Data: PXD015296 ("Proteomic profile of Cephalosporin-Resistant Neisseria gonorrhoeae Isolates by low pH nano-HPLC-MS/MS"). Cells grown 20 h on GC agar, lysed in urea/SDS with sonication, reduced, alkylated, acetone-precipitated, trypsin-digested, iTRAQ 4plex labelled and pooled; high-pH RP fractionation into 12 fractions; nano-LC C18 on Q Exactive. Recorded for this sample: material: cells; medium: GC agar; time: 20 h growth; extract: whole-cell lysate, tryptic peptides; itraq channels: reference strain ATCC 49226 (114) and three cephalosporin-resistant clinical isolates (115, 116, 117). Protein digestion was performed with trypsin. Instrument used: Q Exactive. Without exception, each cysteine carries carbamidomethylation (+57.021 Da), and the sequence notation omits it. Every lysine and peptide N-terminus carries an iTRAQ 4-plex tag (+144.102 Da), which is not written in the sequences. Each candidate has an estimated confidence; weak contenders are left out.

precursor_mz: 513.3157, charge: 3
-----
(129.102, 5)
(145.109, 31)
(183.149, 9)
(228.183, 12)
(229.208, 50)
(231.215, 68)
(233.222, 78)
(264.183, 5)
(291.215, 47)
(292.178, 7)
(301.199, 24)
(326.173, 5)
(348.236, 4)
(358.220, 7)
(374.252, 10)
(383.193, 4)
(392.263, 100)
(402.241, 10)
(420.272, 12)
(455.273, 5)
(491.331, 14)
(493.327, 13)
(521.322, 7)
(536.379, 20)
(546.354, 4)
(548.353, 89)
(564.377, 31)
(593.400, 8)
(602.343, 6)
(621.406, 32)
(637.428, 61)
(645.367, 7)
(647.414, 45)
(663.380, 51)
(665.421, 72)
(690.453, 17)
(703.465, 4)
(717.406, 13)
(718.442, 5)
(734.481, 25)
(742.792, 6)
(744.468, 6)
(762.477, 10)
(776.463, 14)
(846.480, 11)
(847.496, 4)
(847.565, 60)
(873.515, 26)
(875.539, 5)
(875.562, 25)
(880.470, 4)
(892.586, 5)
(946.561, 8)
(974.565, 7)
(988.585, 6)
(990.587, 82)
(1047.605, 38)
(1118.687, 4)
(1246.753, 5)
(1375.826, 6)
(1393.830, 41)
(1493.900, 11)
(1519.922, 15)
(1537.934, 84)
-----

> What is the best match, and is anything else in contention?
1. FKTPLDGVTK, 0.99

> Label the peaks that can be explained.
145.109: intact tag
264.183: a(1)
291.215: y(1)
292.178: b(1)
326.173: internal-PLD
374.252: y(2)-H2O
383.193: internal-PLDG
392.263: y(2)
491.331: y(3)
536.379: a(2)
548.353: y(4)
564.377: b(2)
637.428: a(3)
645.367: y(5)-H2O
647.414: b(3)-H2O
663.380: y(5)
665.421: b(3)
734.481: a(4)
744.468: b(4)-H2O
762.477: b(4)
776.463: y(6)
847.565: a(5)
873.515: y(7)
875.562: b(5)
974.565: y(8)
990.587: b(6)
1047.605: b(7)
1246.753: y(9)
1537.934: parent